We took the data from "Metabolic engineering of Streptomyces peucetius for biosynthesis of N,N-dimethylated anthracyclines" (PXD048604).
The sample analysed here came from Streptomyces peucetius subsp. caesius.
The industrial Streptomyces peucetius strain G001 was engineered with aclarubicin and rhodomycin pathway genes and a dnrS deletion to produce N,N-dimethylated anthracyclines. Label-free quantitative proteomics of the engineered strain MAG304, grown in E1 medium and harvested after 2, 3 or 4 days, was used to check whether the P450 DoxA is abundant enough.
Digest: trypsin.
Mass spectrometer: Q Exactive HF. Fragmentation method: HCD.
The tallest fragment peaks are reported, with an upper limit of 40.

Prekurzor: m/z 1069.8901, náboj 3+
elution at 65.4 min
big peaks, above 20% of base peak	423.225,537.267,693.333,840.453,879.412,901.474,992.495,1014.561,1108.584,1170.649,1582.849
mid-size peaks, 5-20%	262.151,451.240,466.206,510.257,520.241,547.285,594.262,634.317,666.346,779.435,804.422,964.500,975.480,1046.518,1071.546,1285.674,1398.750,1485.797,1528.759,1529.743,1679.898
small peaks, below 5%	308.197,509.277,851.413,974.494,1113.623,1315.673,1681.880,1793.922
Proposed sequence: GAEAHQVWLPPLDNPPSLDGVLPGLSGVESR (almost certain)
Modified residues: none; Elemental formula: C143H223N39O45; Monoisotopic mass: 3206.6360 Da; Precursor error: +3.9 ppm; Precursor neutral mass: 3206.648 Da
Fragment assignments: [(262.151, "y2"), (308.197, "int(LPP)"), (423.225, "int(PPLD)"), (451.240, "y9 2+"), (466.206, "b5"), (510.257, "int(PPSLD)"), (537.267, "int(PPLDN)"), (547.285, "y5"), (594.262, "b6"), (634.317, "y6"), (693.333, "b7"), (804.422, "y8"), (840.453, "y17 2+"), (851.413, "a8"), (879.412, "b8"), (901.474, "y9"), (964.500, "a9"), (974.494, "b9-H2O"), (992.495, "b9"), (1014.561, "y10"), (1071.546, "b10-H2O"), (1108.584, "y22 2+"), (1113.623, "y11"), (1170.649, "y12"), (1285.674, "y13"), (1398.750, "y14"), (1485.797, "y15"), (1528.759, "b14"), (1582.849, "y16"), (1679.898, "y17")]